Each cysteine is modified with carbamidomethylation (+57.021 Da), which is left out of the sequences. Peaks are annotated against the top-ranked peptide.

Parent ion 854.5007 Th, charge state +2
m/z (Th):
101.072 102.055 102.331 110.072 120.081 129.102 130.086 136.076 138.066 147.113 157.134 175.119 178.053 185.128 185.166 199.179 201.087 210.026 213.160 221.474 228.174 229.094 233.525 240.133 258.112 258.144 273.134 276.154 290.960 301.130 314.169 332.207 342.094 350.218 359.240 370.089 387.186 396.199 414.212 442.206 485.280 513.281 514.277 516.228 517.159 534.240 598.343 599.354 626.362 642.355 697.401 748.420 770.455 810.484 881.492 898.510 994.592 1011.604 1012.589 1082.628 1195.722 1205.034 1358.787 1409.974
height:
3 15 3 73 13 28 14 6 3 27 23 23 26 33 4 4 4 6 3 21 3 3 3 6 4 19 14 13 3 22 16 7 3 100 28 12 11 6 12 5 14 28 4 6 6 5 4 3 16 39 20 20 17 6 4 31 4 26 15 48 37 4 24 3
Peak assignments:
ion	m/z
b3+	350.218
imm. H	110.072
y10+	1082.628
y6+	642.355
y11+	1195.722
internal LA	185.128
y8+	898.510
b4+	513.281
y3+	359.240
y9+	1011.604
y12+	1358.787
y1+	175.119
internal LA-CO	157.134
internal HY	301.130
y13++	748.420
b6+	697.401
y7+	770.455
b5+	626.362
internal HY-CO	273.134
internal LHY	414.212
b3-H2O+	332.207
b7+	810.484
imm. Y	136.076
a2+	185.166
y8-NH3+	881.492
b2+	213.160
imm. Q	101.072
Possible peptides:
1) VLHYLAIQKPADLAR - 0.99
Bonds covered: 10 of 14; Measured neutral mass: 1706.987 Da; Residues the ladder does not order: V1-L2, P10-D12, L13-A14

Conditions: The material is from Homo sapiens. Recorded for this sample: material: colon tissue; method: LC-MS/MS, Q Exactive HF. Peptides were produced with trypsin as the protease. Precursor fragmentation: HCD.